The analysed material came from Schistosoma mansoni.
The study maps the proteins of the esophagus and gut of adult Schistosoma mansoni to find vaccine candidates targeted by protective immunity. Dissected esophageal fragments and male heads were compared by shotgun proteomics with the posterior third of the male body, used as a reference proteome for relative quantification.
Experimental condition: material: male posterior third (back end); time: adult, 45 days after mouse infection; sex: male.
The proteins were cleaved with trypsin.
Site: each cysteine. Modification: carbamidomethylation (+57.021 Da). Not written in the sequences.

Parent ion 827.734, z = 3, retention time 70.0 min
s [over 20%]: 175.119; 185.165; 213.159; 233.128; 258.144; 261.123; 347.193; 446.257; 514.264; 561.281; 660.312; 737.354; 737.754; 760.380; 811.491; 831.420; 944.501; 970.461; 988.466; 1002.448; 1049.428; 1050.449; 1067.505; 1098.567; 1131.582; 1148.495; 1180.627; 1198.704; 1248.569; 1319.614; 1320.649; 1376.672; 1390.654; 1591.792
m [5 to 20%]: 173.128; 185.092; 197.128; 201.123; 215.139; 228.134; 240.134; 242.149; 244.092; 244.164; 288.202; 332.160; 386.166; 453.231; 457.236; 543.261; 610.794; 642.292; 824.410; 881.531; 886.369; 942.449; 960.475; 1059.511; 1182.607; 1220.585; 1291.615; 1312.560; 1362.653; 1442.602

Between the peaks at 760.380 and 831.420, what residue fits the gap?
The observed gap, 71.040, agrees with the residue mass of alanine (A), 71.037.

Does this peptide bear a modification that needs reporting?
Yes. Reportable: oxidation on M14.

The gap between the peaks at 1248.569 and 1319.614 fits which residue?
The spacing comes out at 71.045. That corresponds to alanine (A), residue mass 71.037.

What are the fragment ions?
y3 +AEK (347.193) | y4 +V (446.257) | y5 +D (561.281) | y7 +AQ (760.380) | y8 +A (831.420) | y9 +L (944.501) | b9 (988.466) | b10^2 +P (543.261) | b11 +Y (1248.569) | b12 +A (1319.614) | b12^2 (660.312) | b13 +A (1390.654) | y2-H2O (258.144) | y11-CH4SO (1098.567) | b9-H2O (970.461) | b10-H2O (1067.505) | a9 (960.475) | a11 (1220.585) | a12 (1291.615) | a13 (1362.653) | int. PYA (332.160) | int. AAQD (386.166)

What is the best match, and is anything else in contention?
{"VKADRDESSPYAAM[+15.9949]LAAQDVAEK": 0.99}

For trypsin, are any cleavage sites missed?
2: after K2 and R5.

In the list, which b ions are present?
b9, b10, b11, b12 and b13.

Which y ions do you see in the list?
y3, y4, y5, y7, y8 and y9.